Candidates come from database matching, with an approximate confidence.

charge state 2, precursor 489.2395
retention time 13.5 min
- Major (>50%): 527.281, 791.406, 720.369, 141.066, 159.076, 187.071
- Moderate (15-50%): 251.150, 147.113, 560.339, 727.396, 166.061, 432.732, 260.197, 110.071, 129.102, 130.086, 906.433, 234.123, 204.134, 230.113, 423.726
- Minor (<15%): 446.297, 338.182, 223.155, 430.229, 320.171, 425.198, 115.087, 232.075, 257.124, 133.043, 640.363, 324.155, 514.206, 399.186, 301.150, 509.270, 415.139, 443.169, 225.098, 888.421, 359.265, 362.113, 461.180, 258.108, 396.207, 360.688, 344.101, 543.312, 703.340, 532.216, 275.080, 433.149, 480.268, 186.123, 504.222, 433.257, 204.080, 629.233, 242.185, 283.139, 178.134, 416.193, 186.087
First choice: AN(+0.98)AC(+57.02)NSVIK 99%
Modifications: deamidation on N2 and carbamidomethylation on C4 | Molecular formula: C39H68N12O15S | Calculated monoisotopic mass: 976.4648 Da | Precursor mass error: -0.3 ppm | Explained intensity: 50% | Protein match: Sarcoplasmic/endoplasmic reticulum calcium ATPase 2 (ATP2A2, P16615) | Organism: Homo sapiens | Precursor neutral mass: 976.464 Da | Order not fixed by the main ion series: none
Ion assignments:
* 129.102 = y1-H2O
* 130.086 = y1-NH3
* 133.043 = immonium C(cam)
* 147.113 = y1
* 159.076 = a2
* 187.071 = b2
* 204.080 = internal AC(+57.02)-CO
* 230.113 = a3
* 232.075 = internal AC(+57.02)
* 242.185 = y2-H2O
* 258.108 = b3
* 260.197 = y2
* 275.080 = internal C(+57.02)N
* 283.139 = internal NSV-H2O
* 301.150 = internal NSV
* 344.101 = internal C(+57.02)NS-H2O
* 359.265 = y3
* 360.688 = y6(2+)
* 362.113 = internal C(+57.02)NS
* 396.207 = y7(2+)
* 433.149 = internal AC(+57.02)NS
* 446.297 = y4
* 461.180 = internal C(+57.02)NSV
* 543.312 = y5-NH3
* 560.339 = y5
* 703.340 = y6-NH3
* 720.369 = y6
* 791.406 = y7
* 888.421 = y8-H2O
* 906.433 = y8

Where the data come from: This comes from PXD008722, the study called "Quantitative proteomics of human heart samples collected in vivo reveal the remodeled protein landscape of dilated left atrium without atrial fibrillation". Species: Homo sapiens. Recorded for this sample: material: right atrium biopsy; clinical group: mitral valve regurgitation; fraction: 11. Digestion of the proteins employed trypsin. Mass spectrometer Q Exactive, fragmentation HCD.